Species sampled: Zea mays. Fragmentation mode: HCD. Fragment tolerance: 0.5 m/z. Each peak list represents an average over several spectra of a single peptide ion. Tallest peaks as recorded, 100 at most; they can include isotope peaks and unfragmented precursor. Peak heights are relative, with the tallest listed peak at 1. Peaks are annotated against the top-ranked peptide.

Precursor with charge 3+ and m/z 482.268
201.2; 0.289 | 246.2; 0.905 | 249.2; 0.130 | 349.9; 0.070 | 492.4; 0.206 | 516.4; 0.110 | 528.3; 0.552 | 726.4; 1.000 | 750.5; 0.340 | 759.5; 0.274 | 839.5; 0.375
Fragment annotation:
y2: 246.2
y7: 759.5
Best match: QGLHHLGLEVDVK (about even)